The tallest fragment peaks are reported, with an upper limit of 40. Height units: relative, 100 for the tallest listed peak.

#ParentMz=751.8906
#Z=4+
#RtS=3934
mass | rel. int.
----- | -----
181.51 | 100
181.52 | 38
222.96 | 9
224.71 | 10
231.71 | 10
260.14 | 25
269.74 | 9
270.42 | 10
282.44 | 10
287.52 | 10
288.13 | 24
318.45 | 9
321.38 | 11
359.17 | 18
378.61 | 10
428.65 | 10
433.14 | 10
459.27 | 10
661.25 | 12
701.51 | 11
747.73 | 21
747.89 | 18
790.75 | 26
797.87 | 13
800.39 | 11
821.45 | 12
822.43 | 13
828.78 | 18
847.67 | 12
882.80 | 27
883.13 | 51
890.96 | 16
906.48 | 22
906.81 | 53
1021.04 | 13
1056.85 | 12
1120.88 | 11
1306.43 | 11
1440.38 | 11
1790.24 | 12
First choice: TWAYLESLFIHSEEVKKELPQATER, 0.90
Modified residues: none
Formula: C137H210N34O42
Precursor error: -0.3 ppm
Explained intensity: 42%
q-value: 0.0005
Order taken from the database: T1-W2, Y4-L5, S7-L8, F9-I10, S12-R25
Peak identities: 260.14 is a2 | 288.13 is b2 | 359.17 is b3 | 747.73 is y19+++ | 790.75 is y20+++ | 822.43 is y14++ | 882.80 is y22+++ | 883.13 is y22+++ isotope | 890.96 is y15++ | 906.48 is y23+++ | 906.81 is y23+++ isotope | 1021.04 is y17++

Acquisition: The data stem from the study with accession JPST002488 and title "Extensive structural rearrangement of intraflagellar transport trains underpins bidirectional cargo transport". Sampled organism(s): Chlamydomonas reinhardtii. Sample details: strain: CC-4422 (dhc1b-3, mt+); genotype: dhc1b-3 temperature-sensitive dynein-2 heavy chain mutant; material: cilia; treatment: 34 °C for 10 hours, in situ DSSO cross-linking; medium: Tris-acetate-phosphate (TAP); extract: DSSO cross-linked peptides, size exclusion chromatography fraction; fraction: SEC C4. Protease used: trypsin. The experiment used Orbitrap Eclipse as its mass spectrometer.